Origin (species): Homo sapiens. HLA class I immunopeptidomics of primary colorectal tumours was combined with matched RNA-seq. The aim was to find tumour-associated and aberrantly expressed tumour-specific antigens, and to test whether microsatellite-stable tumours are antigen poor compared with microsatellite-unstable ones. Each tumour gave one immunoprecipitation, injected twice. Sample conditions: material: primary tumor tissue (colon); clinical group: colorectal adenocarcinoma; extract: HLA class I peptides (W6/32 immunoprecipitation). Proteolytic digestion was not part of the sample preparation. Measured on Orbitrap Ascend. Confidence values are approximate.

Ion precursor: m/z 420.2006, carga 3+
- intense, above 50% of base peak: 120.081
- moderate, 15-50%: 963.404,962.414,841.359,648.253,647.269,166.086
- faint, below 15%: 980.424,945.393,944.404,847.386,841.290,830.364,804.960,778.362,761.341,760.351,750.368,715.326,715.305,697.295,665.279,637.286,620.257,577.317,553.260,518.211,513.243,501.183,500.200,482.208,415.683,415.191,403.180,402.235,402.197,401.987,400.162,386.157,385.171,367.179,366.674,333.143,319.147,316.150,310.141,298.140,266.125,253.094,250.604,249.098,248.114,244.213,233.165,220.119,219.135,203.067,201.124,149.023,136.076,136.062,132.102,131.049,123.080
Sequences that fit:
- QHHDFLSDLF, 0.99
Mods: none; Molecular formula: C58H79N15O17; Monoisotopic mass: 1257.5778 Da; Error: +1.7 ppm; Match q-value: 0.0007; From protein: CCAAT/enhancer-binding protein beta (CEBPB, P17676); Species: Homo sapiens; Order not fixed by the main ion series: Q1-H2, S7-D8
Peaks accounted for: 166.09 = y1 +F | 266.13 = b2 +QH | 403.18 = b3 +H | 518.21 = b4 +D | 665.28 = b5 +F | 333.14 = b5^2 | 778.36 = b6 +L | 980.42 = b8 +SD | 248.11 = b2-18 | 249.10 = b2-17 | 385.17 = b3-18 | 386.16 = b3-17 | 500.20 = b4-18 | 501.18 = b4-17 | 250.60 = b4-18^2 | 647.27 = b5-18 | 648.25 = b5-17 | 760.35 = b6-18 | 761.34 = b6-17 | 847.39 = b7-18 | 962.41 = b8-18 | 963.40 = b8-17 | 637.29 = a5 | 750.37 = a6 | 201.12 = int(LS) | 203.07 = int(SD) | 253.09 = int(HD) | 298.14 = int(LSD-18) | 316.15 = int(LSD) | 400.16 = int(HDF) | 513.24 = int(HDFL) | 120.08 = F immonium